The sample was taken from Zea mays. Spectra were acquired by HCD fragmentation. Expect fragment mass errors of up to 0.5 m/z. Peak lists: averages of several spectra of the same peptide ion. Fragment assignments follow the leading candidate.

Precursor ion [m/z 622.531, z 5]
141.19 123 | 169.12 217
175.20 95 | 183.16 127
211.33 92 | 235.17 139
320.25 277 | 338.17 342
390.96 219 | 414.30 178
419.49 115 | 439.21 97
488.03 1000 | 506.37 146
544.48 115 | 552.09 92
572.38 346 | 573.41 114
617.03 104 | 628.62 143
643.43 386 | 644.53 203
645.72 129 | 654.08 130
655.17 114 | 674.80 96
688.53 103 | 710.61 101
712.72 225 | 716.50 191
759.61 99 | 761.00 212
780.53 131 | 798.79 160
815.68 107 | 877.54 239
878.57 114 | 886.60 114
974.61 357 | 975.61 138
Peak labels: 175.20 (y1 +R), 414.30 (y4 +PAA), 572.38 (y6 +SA), 643.43 (y7 +A), 780.53 (y8 +H), 390.96 (y8^2), 877.54 (y9 +P), 974.61 (y10 +P), 488.03 (y10^2), 544.48 (y11^2 +L), 628.62 (y13^2 +PA), 617.03 (y18^3), 338.17 (b3 +SLH), 506.37 (b5 +PA), 716.50 (b7 +PL), 886.60 (b9 +LG), 712.72 (b20^3), 183.16 (b2-18), 320.25 (b3-18), 798.79 (y23^3 or y16^2), 573.41 (y6 iso1), 644.53 (y7 iso1), 878.57 (y9 iso1), 975.61 (y10 iso1)
Sequence: SLHPAPLLGFLDHNGFHPALPPHASAPAAR
ID confidence: 99%
Modifications: none; Theoretical neutral mass: 3107.6206 Da; Stretches of unproven order: S1-H3, P4-A5, P6-L7, L8-G9, F10-D12, H13-H17, P18-A19, S25-A26, P27-A29